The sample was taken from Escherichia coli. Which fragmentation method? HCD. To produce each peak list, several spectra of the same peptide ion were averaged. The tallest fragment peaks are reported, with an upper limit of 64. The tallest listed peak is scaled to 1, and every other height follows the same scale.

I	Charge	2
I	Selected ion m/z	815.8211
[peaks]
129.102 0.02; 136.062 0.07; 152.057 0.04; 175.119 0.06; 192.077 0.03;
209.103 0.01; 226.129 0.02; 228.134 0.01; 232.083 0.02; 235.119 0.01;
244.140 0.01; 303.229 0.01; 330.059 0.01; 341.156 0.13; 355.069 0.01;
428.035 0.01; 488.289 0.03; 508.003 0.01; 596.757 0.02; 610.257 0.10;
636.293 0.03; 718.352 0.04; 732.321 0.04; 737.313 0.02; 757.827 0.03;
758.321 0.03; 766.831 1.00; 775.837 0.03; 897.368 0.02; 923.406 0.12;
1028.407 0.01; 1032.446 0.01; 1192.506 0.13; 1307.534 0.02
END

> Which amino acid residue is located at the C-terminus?
That is arginine (R).

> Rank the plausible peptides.
S[+79.9663]RDPGDSAEMMQAR (99%)

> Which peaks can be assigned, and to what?
175.119: y(1); 226.129: b(2)-H3PO4; 341.156: b(3)-H3PO4; 596.757: y(11)++; 610.257: b(6)-H3PO4; 636.293: y(5); 732.321: y(13)++; 766.831: parent-H3PO4++; 897.368: b(9)-H3PO4; 923.406: y(8); 1028.407: b(10)-H3PO4; 1192.506: y(11); 1307.534: y(12)

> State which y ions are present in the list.
y1, y5, y8, y11, y12 and y13.